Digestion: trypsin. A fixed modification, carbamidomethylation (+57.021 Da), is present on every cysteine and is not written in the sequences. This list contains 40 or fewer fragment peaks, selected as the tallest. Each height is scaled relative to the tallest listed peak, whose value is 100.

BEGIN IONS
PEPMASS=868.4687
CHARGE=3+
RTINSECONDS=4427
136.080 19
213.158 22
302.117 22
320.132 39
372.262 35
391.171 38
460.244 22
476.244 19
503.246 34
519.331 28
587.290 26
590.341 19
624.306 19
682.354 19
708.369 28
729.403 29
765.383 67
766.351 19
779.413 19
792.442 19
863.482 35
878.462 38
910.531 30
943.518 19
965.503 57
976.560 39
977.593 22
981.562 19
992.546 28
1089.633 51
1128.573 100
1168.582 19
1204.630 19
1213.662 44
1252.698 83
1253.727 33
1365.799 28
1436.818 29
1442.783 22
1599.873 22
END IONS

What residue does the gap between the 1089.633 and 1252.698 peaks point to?
Subtraction gives 163.065, which matches the residue mass of tyrosine (Y) (163.063).

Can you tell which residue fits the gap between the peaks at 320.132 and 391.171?
gap=71.039; residue=alanine (A); residue mass=71.037

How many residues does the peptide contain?
It has 25 residues.

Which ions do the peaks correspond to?
372.262: y3+, 519.331: y4+, 792.442: y7+, 863.482: y8+, 976.560: y9+, 1089.633: y10+, 1252.698: y11+, 1365.799: y12+, 1436.818: y13+, 1599.873: y14+, 943.518: y18++, 320.132: b3+, 391.171: b4+, 302.117: b3-H2O+, 587.290: b6-H2O+

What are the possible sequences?
ATM[Oxidation]ALTLGGTAYAIYLLAMAAFPKK
Est. probability: 0.99
Alternatives: none found

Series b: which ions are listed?
b3 and b4.